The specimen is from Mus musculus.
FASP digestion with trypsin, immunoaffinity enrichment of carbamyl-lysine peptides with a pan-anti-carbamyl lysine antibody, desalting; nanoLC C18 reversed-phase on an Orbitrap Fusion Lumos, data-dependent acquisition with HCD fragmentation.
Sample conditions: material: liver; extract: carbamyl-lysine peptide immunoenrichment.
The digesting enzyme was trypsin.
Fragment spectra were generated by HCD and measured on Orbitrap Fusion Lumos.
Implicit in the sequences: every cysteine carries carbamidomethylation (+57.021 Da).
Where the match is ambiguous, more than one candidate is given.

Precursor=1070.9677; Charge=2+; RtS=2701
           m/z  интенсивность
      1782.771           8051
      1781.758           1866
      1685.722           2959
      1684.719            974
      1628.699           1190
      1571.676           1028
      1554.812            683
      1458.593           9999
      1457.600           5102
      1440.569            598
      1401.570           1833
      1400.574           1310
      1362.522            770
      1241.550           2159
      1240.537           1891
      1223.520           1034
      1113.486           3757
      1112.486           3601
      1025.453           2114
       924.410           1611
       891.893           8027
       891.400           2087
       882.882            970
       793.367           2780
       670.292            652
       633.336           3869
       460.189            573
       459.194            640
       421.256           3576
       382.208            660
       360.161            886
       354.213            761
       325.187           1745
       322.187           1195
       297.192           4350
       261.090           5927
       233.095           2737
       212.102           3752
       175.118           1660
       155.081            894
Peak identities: [(155.081, "int. PG"), (175.118, "y1"), (212.102, "int. PGG"), (233.095, "a2"), (261.090, "b2"), (322.187, "y2"), (325.187, "int. PGGI"), (360.161, "b3"), (382.208, "int. PGGIG"), (421.256, "y3"), (633.336, "y5"), (793.367, "y6"), (882.882, "y16-17(2+)"), (891.400, "y16(2+)"), (924.410, "y7"), (1025.453, "y8"), (1112.486, "y9"), (1113.486, "y9+i"), (1223.520, "y10-17"), (1240.537, "y10"), (1241.550, "y10+i"), (1400.574, "y11"), (1401.570, "y11+i"), (1440.569, "y12-17"), (1457.600, "y12"), (1684.719, "y15"), (1781.758, "y16")]
Best candidate: MEVPGGIGCQSTMCPDVFR
Estimated confidence: 99%
PTMs: only the fixed ones; Chemical formula: C88H141N25O29S4; Calculated monoisotopic mass: 2139.9210 Da; Mass error: -0.1 ppm; Share of listed intensity explained: 60%; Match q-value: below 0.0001; Protein: Alanine--glyoxylate aminotransferase 2, mitochondrial (Agxt2, Q3UEG6); Taxon: Mus musculus; Order not fixed by the main ion series: M1-E2, G5-I7, P15-D16